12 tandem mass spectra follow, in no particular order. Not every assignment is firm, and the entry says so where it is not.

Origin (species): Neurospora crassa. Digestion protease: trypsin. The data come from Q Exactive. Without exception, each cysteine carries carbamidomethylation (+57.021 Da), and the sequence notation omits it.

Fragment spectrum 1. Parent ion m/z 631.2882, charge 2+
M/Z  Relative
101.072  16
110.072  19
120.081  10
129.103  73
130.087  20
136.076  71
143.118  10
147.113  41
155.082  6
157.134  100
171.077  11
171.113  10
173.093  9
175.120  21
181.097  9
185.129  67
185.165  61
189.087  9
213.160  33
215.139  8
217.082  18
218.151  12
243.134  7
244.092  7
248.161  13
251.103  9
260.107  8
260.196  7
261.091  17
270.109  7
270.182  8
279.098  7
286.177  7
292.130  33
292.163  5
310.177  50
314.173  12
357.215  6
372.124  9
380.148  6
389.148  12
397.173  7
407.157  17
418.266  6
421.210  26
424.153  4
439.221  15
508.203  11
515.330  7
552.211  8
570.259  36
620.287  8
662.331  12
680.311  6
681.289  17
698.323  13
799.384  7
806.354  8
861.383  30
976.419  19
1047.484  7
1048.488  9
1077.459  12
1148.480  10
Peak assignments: 157.134 [a2]; 129.103 [y1-H2O]; 136.076 [imm Y]; 185.129 [b2]; 310.177 [y2]; 147.113 [y1]; 570.259 [y4]; 292.130 [internal-YQ]; 861.383 [y6]; 421.210 [y3-H2O]; 130.087 [y1-NH3]; 976.419 [y7]; 217.082 [internal-TD]; 407.157 [internal-DYQ]; 681.289 [y5-NH3]; 261.091 [internal-ME]; 101.072 [imm Q]; 439.221 [y3]; 698.323 [y5]; 389.148 [internal-QME]; 1077.459 [y8]; 508.203 [internal-TDYQ]; 173.093 [internal-AT]; 189.087 [internal-TD-CO]; 251.103 [internal-DY-CO]; 260.107 [internal-QM]; 552.211 [internal-YQME]; 286.177 [b3]; 279.098 [internal-DY]; 380.148 [internal-TDY]; 155.082 [internal-AT-H2O]; 680.311 [y5-H2O]; 424.153 [internal-MEY]
Suggested sequence: LATDYQMEYK
Chance of being right: 90%
Modifications: none
Share of listed intensity explained: 68%
Bond coverage: 8 of 9
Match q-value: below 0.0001
Taxon: Neurospora crassa
Neutral mass: 1260.562 Da

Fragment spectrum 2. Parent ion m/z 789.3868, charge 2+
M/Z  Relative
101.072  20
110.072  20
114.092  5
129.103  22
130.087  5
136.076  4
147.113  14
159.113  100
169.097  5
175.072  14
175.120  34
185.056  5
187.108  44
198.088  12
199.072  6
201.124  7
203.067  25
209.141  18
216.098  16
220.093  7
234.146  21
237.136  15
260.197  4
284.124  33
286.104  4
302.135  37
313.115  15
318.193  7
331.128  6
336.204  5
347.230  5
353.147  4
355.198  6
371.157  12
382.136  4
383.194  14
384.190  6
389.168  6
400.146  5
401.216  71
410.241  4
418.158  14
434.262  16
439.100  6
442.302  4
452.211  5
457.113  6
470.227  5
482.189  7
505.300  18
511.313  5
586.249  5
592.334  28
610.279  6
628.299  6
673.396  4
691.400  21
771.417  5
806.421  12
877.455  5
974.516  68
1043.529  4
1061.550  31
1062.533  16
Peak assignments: 159.113 [a2]; 974.516 [y10]; 187.108 [b2]; 302.135 [b3]; 284.124 [b3-H2O]; 1061.550 [y11]; 592.334 [y6]; 203.067 [internal-DS]; 129.103 [y1-H2O]; 691.400 [y7]; 234.146 [y2]; 101.072 [imm Q]; 505.300 [y5]; 216.098 [internal-SQ]; 434.262 [y4]; 313.115 [internal-DSQ-H2O]; 418.158 [internal-DSQS]; 175.072 [internal-DS-CO]; 383.194 [internal-PADV]; 147.113 [y1]; 806.421 [y8]; 198.088 [internal-SQ-H2O]; 371.157 [b4-H2O]; 201.124 [internal-SL]; 384.190 [internal-QSPA]; 389.168 [b4]; 331.128 [internal-DSQ]; 586.249 [b6-H2O]; 185.056 [internal-DS-H2O]; 470.227 [internal-PADVS]; 347.230 [y3]; 130.087 [y1-NH3]; 169.097 [b2-H2O]; 673.396 [y7-H2O]
Suggested sequence: SVDSQSPADVSASLSK
Chance of being right: 99%
Modifications: none
Share of listed intensity explained: 69%
Bond coverage: 13 of 15
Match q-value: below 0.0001
Taxon: Neurospora crassa
Neutral mass: 1576.759 Da

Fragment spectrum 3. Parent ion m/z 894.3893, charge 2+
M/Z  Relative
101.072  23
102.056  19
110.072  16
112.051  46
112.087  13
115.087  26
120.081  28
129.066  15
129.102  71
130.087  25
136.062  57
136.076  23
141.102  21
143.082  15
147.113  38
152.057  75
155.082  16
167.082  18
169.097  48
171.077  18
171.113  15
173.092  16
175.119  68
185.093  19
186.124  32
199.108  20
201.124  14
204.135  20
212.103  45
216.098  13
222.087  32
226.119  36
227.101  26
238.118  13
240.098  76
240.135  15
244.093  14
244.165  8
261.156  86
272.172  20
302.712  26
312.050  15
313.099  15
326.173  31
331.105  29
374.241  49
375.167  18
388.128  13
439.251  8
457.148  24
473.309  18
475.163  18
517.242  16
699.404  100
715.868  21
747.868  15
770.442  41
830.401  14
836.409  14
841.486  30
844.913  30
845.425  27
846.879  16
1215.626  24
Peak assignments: 699.404 [y7]; 261.156 [y3]; 129.102 [y1-H2O]; 374.241 [y4]; 770.442 [y8]; 147.113 [y1]; 186.124 [y2-H2O]; 326.173 [internal-PEV]; 841.486 [y9]; 331.105 [b3-H3PO4]; 130.087 [y1-NH3]; 136.076 [imm Y]; 204.135 [y2]; 102.056 [imm E]; 171.077 [b2-H3PO4]; 475.163 [b5-H3PO4]; 473.309 [y5]; 375.167 [internal-PNY]; 517.242 [internal-PNYAA]; 240.135 [internal-AAP]; 388.128 [b4-H3PO4]
Suggested sequence: TS(ph)CGSPNYAAPEVIGGK
Chance of being right: 60%
Close rivals: TSCGS(ph)PNYAAPEVIGGK, probability 30%; T(ph)SCGSPNYAAPEVIGGK, probability 10%
Same sequence; the site is what is uncertain.
Taxon: Neurospora crassa
Neutral mass: 1786.764 Da

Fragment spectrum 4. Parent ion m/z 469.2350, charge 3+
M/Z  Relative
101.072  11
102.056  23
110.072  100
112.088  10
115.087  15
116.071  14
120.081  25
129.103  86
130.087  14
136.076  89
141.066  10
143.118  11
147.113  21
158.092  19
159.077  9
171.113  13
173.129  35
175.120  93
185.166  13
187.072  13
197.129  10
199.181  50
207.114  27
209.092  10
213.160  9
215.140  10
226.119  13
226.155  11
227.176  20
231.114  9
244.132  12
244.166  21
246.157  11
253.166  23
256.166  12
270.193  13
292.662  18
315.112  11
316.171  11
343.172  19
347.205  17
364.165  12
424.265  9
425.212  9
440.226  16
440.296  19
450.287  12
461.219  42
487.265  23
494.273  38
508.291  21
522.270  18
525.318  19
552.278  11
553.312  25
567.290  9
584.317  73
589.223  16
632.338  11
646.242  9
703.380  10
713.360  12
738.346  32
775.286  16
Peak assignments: 136.076 [imm Y]; 129.103 [y1-H2O]; 461.219 [y4]; 553.312 [b5]; 147.113 [y1]; 525.318 [a5]; 343.172 [b3]; 440.226 [b4]; 130.087 [y1-NH3]; 364.165 [y3]; 112.088 [imm R-NH3]; 231.114 [y4 2+]
Suggested sequence: ARDPLYGTAPGCK
Chance of being right: 99%
Modifications: only the fixed ones
Share of listed intensity explained: 25%
Bond coverage: 6 of 12
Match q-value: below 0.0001
Taxon: Neurospora crassa
Neutral mass: 1404.683 Da

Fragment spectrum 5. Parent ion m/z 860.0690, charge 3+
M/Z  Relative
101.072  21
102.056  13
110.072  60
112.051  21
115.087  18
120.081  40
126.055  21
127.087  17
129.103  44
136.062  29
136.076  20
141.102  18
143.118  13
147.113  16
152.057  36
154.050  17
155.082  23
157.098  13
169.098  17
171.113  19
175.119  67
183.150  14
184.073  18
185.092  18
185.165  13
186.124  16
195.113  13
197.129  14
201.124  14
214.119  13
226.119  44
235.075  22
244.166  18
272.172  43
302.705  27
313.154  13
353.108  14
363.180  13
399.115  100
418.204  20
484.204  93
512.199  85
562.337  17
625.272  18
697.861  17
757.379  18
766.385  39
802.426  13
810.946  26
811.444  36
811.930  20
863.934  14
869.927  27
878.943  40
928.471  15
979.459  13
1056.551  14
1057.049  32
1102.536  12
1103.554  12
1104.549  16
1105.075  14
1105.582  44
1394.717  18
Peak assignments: 399.115 [b4]; 484.204 [a5]; 512.199 [b5]; 175.119 [y1]; 110.072 [imm H]; 878.943 [y16-H3PO4 2+]; 766.385 [y14-H3PO4 2+]; 101.072 [imm Q]; 418.204 [y4-H3PO4]; 1394.717 [y13-H3PO4]; 625.272 [b6]; 697.861 [y13-H3PO4 2+]; 928.471 [y17-H3PO4 2+]; 102.056 [imm E]; 363.180 [internal-PQH]
Suggested sequence: (pyro)-QDGDIIVPQHGIEGHQELLS(ph)SSR
Chance of being right: 55%
Close rivals: (pyro)-QDGDIIVPQHGIEGHQELLSSS(ph)R, probability 25%; (pyro)-QDGDIIVPQHGIEGHQELLSS(ph)SR, probability 15%
Same sequence; the site is what is uncertain.
Taxon: Neurospora crassa
Neutral mass: 2577.185 Da

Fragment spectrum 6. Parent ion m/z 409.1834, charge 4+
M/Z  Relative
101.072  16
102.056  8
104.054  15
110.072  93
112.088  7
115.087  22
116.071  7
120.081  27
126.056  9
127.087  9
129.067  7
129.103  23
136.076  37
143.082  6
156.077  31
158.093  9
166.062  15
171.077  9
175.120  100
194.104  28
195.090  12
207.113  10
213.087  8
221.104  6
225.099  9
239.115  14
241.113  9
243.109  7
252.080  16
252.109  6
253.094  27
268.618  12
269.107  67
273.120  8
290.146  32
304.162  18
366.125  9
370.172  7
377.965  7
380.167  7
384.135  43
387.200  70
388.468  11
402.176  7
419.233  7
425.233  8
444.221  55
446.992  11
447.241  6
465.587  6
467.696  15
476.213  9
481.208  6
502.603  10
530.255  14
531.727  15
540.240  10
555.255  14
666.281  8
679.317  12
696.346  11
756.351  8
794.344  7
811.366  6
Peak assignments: 175.120 [y1]; 110.072 [imm H]; 387.200 [y3]; 269.107 [b2]; 444.221 [y4]; 384.135 [b3]; 290.146 [y2]; 194.104 [y3 2+]; 253.094 [internal-HD]; 101.072 [imm Q]; 467.696 [b8 2+]; 531.727 [b9 2+]; 104.054 [imm M]; 239.115 [internal-TH]; 555.255 [y5-NH3]; 679.317 [internal-PTTHNQ]; 366.125 [b3-H2O]; 158.093 [y1-NH3]; 225.099 [internal-HD-CO]; 241.113 [a2]; 273.120 [y2-NH3]; 213.087 [internal-DP]; 112.088 [imm R-NH3]; 370.172 [y3-NH3]; 243.109 [internal-NQ]; 380.167 [internal-HNQ]; 221.104 [internal-TH-H2O]; 252.109 [internal-HN]
Suggested sequence: MHDPTTHNQQGPDR
Chance of being right: 99%
Modifications: none
Share of listed intensity explained: 62%
Bond coverage: 8 of 13
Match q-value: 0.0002
Taxon: Neurospora crassa
Neutral mass: 1632.704 Da

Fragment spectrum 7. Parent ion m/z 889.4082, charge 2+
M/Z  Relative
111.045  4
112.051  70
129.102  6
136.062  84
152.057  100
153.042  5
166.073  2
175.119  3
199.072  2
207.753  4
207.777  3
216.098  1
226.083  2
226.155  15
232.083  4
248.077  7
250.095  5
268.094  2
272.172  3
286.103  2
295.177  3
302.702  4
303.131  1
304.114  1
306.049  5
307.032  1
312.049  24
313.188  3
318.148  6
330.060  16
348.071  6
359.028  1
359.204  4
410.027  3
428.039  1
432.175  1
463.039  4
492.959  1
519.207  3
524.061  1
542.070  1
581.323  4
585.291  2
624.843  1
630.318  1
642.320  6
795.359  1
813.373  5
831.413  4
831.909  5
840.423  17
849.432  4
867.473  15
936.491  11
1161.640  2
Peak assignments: 840.423 [p-H3PO4 2+]; 867.473 [y8]; 936.491 [y9-H3PO4]; 642.320 [y6]; 813.373 [b8-H3PO4]; 581.323 [y11-H3PO4 2+]; 359.204 [y3]; 272.172 [y2]; 519.207 [b5]; 175.119 [y1]; 286.103 [b3-H2O]; 1161.640 [y11-H3PO4]; 585.291 [y5]; 199.072 [b2-H2O]; 624.843 [y12-H3PO4 2+]; 432.175 [b4]; 304.114 [b3]; 630.318 [y11 2+]
Suggested sequence: (ac)-SSSQSPKS(ph)PKGPESPR
Chance of being right: 99%
Modifications: acetylation on the N-terminus and phosphorylation on S8
Share of listed intensity explained: 17%
Bond coverage: 9 of 15
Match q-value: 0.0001
Taxon: Neurospora crassa
Neutral mass: 1776.802 Da

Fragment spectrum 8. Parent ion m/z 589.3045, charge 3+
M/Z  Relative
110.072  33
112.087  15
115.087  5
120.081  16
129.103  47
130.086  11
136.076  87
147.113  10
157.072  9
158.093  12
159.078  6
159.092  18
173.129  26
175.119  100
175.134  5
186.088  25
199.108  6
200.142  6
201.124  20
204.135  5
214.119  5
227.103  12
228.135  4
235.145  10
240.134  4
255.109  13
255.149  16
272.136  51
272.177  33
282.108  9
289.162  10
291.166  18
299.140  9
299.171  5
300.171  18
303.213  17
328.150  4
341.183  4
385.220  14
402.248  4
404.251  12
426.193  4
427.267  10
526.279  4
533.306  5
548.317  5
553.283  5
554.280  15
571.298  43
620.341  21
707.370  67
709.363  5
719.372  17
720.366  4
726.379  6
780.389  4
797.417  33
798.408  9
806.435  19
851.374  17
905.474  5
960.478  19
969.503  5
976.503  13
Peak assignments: 175.119 [y1]; 136.076 [imm Y]; 707.370 [y6]; 797.417 [b8]; 620.341 [y5]; 960.478 [b9]; 806.435 [y7]; 303.213 [y2]; 112.087 [imm R-NH3]; 158.093 [y1-NH3]; 427.267 [b4]; 726.379 [b7]; 299.171 [internal-GQL]; 969.503 [y8]; 533.306 [y4]; 780.389 [b8-NH3]
Suggested sequence: KGQLPDSAYVSSTEKR
Chance of being right: 99%
Modifications: none
Share of listed intensity explained: 40%
Bond coverage: 9 of 15
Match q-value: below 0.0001
Taxon: Neurospora crassa
Neutral mass: 1764.892 Da

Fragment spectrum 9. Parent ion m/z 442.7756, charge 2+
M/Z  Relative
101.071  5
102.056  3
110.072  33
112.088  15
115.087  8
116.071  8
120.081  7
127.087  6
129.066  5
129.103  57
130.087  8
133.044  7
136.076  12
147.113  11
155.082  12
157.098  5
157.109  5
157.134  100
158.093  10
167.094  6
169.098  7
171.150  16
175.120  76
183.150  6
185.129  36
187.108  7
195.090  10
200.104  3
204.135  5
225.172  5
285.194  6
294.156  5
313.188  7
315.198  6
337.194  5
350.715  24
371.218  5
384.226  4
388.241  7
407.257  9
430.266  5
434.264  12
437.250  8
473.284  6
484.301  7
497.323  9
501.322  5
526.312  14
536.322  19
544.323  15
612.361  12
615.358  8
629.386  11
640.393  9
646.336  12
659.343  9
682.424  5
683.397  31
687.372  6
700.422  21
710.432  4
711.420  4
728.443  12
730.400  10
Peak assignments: 157.134 [a2]; 175.120 [y1]; 185.129 [b2]; 683.397 [y7-NH3]; 350.715 [y7 2+]; 700.422 [y7]; 536.322 [b7-H2O]; 112.088 [imm R-NH3]; 434.264 [p-NH3 2+]; 612.361 [y6-NH3]; 629.386 [y6]; 158.093 [y1-NH3]; 407.257 [y8 2+]; 484.301 [y4-NH3]; 388.241 [y3]; 313.188 [b4]; 315.198 [y6 2+]; 285.194 [a4]; 501.322 [y4]; 129.066 [internal-AG]; 157.109 [y1-H2O]; 101.071 [internal-AG-CO]; 371.218 [y3-NH3]; 710.432 [b8]; 384.226 [b5]; 200.104 [internal-AGA]
Suggested sequence: AIAGAIGRR
Chance of being right: 99%
Modifications: none
Share of listed intensity explained: 54%
Bond coverage: 7 of 8
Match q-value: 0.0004
Taxon: Neurospora crassa
Neutral mass: 883.537 Da

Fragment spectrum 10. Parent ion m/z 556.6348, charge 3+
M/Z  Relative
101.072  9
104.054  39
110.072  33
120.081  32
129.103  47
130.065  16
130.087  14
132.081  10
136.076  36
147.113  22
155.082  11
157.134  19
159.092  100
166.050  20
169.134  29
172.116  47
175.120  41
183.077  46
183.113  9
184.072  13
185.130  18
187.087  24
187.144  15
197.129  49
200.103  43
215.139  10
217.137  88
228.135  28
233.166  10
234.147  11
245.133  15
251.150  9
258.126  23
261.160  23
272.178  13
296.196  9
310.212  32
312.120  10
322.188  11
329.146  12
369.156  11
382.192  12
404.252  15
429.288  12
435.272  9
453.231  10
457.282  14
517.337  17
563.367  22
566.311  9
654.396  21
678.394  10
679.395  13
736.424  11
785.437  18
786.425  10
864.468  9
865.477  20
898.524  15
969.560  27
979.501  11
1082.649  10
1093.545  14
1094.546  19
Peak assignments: 159.092 [imm W]; 129.103 [y1-H2O]; 183.077 [b2-NH3]; 200.103 [b2]; 104.054 [imm M]; 110.072 [imm H]; 969.560 [y9]; 147.113 [y1]; 654.396 [y6]; 785.437 [y7]; 517.337 [y5]; 404.252 [y4]; 898.524 [y8]; 130.087 [y1-NH3]; 382.192 [internal-LMH]; 329.146 [b3]; 234.147 [y2]; 1082.649 [y10]; 453.231 [internal-ALMH]; 312.120 [b3-NH3]; 101.072 [imm Q]
Suggested sequence: AQEAWLALMHLGLSK
Chance of being right: 99%
Modifications: none
Share of listed intensity explained: 38%
Bond coverage: 11 of 14
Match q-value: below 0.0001
Taxon: Neurospora crassa
Neutral mass: 1666.883 Da

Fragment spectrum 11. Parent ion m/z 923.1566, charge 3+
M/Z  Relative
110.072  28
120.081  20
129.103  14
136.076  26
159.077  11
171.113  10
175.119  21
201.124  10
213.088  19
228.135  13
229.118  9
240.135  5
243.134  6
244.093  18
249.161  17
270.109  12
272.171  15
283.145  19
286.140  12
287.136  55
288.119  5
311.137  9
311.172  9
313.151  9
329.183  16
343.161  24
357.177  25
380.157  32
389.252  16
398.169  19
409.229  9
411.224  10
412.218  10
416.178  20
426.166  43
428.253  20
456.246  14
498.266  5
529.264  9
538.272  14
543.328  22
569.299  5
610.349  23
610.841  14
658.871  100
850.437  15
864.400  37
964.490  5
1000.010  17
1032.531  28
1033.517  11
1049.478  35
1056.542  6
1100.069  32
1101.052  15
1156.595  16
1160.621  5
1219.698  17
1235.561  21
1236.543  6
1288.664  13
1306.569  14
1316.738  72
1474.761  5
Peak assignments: 1100.069 [y20 2+]; 1032.531 [y9]; 110.072 [imm H]; 357.177 [b4]; 343.161 [internal-GGEV]; 175.119 [y1]; 244.093 [internal-GGE]; 1000.010 [y18 2+]; 389.252 [y3]; 1156.595 [y21 2+]; 329.183 [a4]; 456.246 [b5]; 228.135 [b3]; 1288.664 [y11]; 270.109 [internal-GET-H2O]; 286.140 [internal-GEV]; 171.113 [b2]; 1056.542 [y19 2+]; 288.119 [internal-GET]; 964.490 [y17 2+]; 1474.761 [y13]; 1160.621 [y10]
Suggested sequence: LGGEVISIATQHSSVQKGETLQDTLR
Chance of being right: 99%
Modifications: none
Share of listed intensity explained: 29%
Bond coverage: 14 of 25
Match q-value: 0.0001
Taxon: Neurospora crassa
Neutral mass: 2766.448 Da

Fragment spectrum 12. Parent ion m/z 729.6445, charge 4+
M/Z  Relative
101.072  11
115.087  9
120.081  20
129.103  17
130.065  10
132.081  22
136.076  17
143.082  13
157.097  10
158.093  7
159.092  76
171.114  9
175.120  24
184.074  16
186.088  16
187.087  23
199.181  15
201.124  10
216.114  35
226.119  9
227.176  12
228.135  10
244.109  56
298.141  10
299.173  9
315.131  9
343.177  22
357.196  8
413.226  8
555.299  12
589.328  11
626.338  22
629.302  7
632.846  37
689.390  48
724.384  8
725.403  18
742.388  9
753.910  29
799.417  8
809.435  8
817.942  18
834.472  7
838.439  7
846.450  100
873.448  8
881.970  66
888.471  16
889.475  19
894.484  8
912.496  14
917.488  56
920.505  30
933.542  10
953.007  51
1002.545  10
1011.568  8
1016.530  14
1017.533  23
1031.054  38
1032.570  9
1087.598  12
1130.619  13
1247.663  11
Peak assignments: 846.450 [y15 2+]; 159.092 [imm W]; 881.970 [y16 2+]; 244.109 [b2]; 917.488 [y17 2+]; 953.007 [y18 2+]; 689.390 [y12 2+]; 1031.054 [y20 2+]; 632.846 [y11 2+]; 216.114 [a2]; 920.505 [y8]; 753.910 [y13 2+]; 175.120 [y1]; 120.081 [imm F]; 817.942 [y14 2+]; 725.403 [y21 3+]; 129.103 [internal-GV-CO]; 186.088 [internal-GQ]; 199.181 [internal-II-CO]; 912.496 [b9]; 143.082 [internal-AA]; 1087.598 [y21 2+]; 227.176 [internal-II]; 589.328 [y10 2+]; 1247.663 [y11-NH3]; 101.072 [imm Q]; 228.135 [internal-GVA]; 201.124 [internal-SI]; 157.097 [internal-GV]; 1002.545 [y19 2+]; 171.114 [internal-IG]; 315.131 [internal-GQE]; 742.388 [b7]; 115.087 [internal-AA-CO]; 299.173 [internal-GVAA]; 809.435 [y14-NH3 2+]; 894.484 [b9-H2O]; 1011.568 [b10]; 873.448 [y16-NH3 2+]; 724.384 [b7-H2O]; 158.093 [y1-NH3]; 629.302 [b6]; 838.439 [b8-NH3]
Suggested sequence: GWGQSIIIGVAAAGQEISTRPFMLVTGR
Chance of being right: 99%
Modifications: none
Share of listed intensity explained: 77%
Bond coverage: 16 of 27
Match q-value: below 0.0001
Taxon: Neurospora crassa
Neutral mass: 2914.549 Da